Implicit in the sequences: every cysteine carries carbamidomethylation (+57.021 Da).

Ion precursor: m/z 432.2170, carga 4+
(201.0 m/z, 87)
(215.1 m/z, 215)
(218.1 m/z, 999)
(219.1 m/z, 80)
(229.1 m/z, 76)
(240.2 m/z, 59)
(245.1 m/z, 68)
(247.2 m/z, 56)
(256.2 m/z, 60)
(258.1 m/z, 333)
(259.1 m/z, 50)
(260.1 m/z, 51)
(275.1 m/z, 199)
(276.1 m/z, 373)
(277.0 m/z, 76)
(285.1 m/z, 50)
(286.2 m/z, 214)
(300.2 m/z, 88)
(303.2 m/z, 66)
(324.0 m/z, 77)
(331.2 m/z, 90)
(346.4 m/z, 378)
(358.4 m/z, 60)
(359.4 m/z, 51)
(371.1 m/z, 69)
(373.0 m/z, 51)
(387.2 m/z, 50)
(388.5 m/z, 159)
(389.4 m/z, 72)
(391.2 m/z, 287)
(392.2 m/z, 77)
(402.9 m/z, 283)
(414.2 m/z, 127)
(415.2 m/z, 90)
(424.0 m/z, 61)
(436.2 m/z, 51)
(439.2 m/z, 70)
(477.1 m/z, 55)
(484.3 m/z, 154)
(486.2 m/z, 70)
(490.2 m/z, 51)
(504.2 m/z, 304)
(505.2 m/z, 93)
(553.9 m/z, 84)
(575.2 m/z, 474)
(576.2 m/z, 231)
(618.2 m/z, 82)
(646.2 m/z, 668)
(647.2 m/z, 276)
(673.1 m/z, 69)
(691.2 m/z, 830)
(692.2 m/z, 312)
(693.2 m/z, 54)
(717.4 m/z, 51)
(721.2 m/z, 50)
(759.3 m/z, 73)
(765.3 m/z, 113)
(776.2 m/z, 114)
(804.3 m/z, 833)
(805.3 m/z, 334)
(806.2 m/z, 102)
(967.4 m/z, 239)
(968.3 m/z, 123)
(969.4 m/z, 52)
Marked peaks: 276.1 y2, 391.2 y3, 504.2 y4, 575.2 y5, 646.2 y6, 759.3 y7, 275.1 b2, 477.1 b4, 691.2 b6, 346.4 b6(2+), 804.3 b7, 402.9 b7(2+), 967.4 b8, 484.3 b8(2+), 258.1 y2-H2O, 486.2 y4-H2O, 673.1 b6-H2O, 392.2 y3 isotope, 505.2 y4 isotope, 647.2 y6 isotope, 692.2 b6 isotope, 805.3 b7 isotope, 968.3 b8 isotope
Interpretation: HHSDVDIYIAALDEK
ID confidence: very strong, 99%
Mods: none
Matched intensity: 61%
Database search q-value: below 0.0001
Observed mass: 1724.839 Da
Order taken from the database: S3-D4, V5-D6, E14-K15

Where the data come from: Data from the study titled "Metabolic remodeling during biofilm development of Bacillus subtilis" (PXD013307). The biological source of the sample is Bacillus subtilis subsp. subtilis NCIB 3610 = ATCC 6051 = DSM 10. Sample details: strain: NCIB 3610; material: pellicle biofilm cells; time: 28 h. Enzyme: trypsin. Fragmented using HCD. Expect fragment mass errors of up to 0.5 m/z.